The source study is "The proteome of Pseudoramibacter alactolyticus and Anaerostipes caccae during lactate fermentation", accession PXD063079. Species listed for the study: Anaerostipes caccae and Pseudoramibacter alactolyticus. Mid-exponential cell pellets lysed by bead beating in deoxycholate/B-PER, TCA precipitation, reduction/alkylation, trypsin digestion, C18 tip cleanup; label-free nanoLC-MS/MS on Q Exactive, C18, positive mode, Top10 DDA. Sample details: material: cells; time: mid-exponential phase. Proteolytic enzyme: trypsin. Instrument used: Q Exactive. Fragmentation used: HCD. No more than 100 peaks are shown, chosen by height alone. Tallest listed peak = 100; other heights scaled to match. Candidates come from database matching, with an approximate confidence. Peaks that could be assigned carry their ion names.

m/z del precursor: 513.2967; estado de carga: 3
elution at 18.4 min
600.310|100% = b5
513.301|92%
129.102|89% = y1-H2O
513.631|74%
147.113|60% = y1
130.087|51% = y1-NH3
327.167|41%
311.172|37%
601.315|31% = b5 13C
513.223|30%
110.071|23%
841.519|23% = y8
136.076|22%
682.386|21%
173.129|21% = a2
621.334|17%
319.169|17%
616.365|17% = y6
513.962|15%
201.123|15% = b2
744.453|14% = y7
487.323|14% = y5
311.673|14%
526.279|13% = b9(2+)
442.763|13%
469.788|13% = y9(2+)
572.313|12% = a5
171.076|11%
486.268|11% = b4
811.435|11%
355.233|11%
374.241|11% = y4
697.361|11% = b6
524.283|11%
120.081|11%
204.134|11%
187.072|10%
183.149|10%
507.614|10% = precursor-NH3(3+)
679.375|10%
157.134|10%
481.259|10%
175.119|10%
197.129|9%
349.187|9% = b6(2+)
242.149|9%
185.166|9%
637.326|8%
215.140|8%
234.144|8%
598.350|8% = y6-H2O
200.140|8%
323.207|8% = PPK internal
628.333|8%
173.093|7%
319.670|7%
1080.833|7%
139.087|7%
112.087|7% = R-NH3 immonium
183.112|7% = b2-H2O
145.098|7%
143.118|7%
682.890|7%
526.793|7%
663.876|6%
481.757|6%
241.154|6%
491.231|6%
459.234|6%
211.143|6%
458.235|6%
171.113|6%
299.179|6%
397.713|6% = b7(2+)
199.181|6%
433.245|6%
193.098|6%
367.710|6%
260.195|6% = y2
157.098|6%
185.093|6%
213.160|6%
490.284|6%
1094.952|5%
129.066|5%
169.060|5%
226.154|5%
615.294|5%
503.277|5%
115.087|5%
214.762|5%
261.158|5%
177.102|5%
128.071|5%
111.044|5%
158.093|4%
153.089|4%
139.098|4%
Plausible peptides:
#1 SLRENPPKEIGGLK (confident)
Precursor mass error: +3.8 ppm
Matched intensity: 40%
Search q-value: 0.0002
Protein: Phosphoglucomutase (ANACAC_02851, B0MH89)
Protein's organism: Anaerostipes caccae
Precursor neutral mass: 1536.868 Da
Order not shown by the fragments: S1-L2, R3-E4